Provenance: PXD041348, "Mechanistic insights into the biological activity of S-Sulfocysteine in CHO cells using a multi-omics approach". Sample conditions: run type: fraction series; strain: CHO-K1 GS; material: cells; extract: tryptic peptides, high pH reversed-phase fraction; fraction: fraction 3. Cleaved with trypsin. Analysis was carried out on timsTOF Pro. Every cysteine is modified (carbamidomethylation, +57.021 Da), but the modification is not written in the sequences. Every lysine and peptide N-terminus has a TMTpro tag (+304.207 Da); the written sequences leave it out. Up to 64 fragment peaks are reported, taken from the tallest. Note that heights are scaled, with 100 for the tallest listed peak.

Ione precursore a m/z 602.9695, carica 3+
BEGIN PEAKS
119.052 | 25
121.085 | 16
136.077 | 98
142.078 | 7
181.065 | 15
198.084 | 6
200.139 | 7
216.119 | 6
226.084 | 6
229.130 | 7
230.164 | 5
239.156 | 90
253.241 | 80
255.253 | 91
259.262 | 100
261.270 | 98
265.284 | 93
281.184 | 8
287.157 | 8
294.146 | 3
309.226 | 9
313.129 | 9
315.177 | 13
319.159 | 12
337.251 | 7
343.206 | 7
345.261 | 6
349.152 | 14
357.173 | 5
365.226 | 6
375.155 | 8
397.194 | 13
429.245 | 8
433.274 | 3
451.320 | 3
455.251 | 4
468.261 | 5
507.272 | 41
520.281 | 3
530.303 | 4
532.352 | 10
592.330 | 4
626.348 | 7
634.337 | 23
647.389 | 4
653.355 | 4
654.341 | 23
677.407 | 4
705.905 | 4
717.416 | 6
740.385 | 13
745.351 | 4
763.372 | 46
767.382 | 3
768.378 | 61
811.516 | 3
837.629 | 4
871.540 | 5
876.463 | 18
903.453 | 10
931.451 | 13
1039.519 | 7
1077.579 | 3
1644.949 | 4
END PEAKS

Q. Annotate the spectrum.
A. 136.077 [Y immonium]; 357.173 [int. IEN]; 507.272 [b2]; 520.281 [y4]; 626.348 [a3]; 634.337 [y5]; 654.341 [b3]; 740.385 [a4]; 763.372 [y6]; 768.378 [b4]; 876.463 [y7]; 903.453 [a5]; 931.451 [b5]; 1039.519 [y8]

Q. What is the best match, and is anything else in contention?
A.
1) SDFNYIENLMTR: 0.99

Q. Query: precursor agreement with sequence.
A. theoretical_mz=602.9720; error=-4.2 ppm.